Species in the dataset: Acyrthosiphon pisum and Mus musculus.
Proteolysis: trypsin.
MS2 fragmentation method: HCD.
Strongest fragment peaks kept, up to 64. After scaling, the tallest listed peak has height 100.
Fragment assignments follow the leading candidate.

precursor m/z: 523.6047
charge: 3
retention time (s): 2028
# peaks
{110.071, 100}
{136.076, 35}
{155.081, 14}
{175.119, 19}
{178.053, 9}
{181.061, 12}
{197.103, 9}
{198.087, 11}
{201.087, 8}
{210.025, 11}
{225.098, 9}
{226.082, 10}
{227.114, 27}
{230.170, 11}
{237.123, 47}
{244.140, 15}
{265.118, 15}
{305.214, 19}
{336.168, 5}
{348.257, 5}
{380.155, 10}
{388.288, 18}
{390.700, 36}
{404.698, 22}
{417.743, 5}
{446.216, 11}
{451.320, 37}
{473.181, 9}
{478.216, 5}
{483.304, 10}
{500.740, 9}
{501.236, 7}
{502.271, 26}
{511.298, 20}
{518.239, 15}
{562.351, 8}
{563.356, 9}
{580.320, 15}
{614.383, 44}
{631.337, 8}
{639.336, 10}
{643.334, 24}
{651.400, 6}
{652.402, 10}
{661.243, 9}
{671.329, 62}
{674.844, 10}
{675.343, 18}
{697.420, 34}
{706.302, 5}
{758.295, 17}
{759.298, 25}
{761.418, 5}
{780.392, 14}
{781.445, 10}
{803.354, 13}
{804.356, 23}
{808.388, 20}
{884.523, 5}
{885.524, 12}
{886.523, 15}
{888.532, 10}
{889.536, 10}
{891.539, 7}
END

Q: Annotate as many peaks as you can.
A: 451.320 = y1 | 614.383 = y2 | 761.418 = y3 | 244.140 = b2 | 511.298 = b5 | 671.329 = b6 | 336.168 = b6(2+) | 808.388 = b7 | 404.698 = b7(2+) | 478.216 = b8(2+) | 697.420 = y3-CH4SO | 227.114 = b2-NH3 | 483.304 = a5 | 643.334 = a6 | 780.392 = a7 | 502.271 = parent-CH4SO(3+) | 110.071 = Imm-H | 136.076 = Imm-Y | 305.214 = tag ion

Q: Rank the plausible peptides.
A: SRPGLC[Carbamidomethyl]HM[Oxidation]YK[TMTpro]
Confidence in the match: high

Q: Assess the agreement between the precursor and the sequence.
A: With a calculated m/z of 523.6047, the error comes to -0.1 ppm.

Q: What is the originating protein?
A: Isoform 4 of Myelin basic protein (Mbp, P04370-4, Mus musculus), residues 74 to 83.

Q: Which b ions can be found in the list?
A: b2, b5, b6, b7 and b8.

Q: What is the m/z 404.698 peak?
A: The peak at m/z 404.698 is assigned to b7(2+), which represents the first 7 residues (SRPGLCH), charge 2+.